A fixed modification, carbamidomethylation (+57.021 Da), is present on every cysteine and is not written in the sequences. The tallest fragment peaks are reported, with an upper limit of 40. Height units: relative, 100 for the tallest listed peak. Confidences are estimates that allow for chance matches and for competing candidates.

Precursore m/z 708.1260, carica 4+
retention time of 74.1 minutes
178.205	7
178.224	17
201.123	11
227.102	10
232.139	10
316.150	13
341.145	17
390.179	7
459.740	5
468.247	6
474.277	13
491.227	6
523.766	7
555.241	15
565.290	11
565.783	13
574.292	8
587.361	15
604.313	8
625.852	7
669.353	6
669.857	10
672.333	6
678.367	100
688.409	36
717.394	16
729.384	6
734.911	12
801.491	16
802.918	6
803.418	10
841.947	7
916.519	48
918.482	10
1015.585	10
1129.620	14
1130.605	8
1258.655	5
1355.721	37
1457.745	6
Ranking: {"M(ox)K(gg)TILSNQTVDIPENVDITLK(gg)GR": "good"}
Molecular formula: C119H205N35O42S | Share of listed intensity explained: 85% | Cleavages seen: 17 of 22 | Species: Homo sapiens | Observed mass: 2828.475 Da | Residues whose order the peaks leave open: M1-K2, S6-N7, V10-D11, P13-E14, G22-R23
Interpreted peaks: [(201.123, "LS internal"), (227.102, "PE internal"), (232.139, "y2"), (316.150, "TVD internal"), (341.145, "PEN internal"), (390.179, "b2"), (459.740, "b7++"), (474.277, "y3"), (491.227, "b3"), (523.766, "b8++"), (555.241, "PENVD internal"), (565.290, "b9-H2O++"), (565.783, "b9-NH3++"), (574.292, "b9++"), (587.361, "y4"), (604.313, "b4"), (669.353, "y11-H2O++"), (669.857, "y11-NH3++"), (672.333, "b11-H2O++"), (678.367, "y11++"), (688.409, "y5"), (717.394, "b5"), (734.911, "y12++"), (801.491, "y6"), (841.947, "y14++"), (916.519, "y7"), (1015.585, "y8"), (1129.620, "y9"), (1355.721, "y11")]

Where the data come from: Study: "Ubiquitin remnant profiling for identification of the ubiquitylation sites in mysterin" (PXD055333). The sample is from Homo sapiens. The sample: strain: HEK293T; material: cells; extract: K-ε-GG ubiquitin remnant peptide enrichment. The digesting enzyme was trypsin. The spectra come from Orbitrap Fusion Lumos, and fragmentation was by HCD.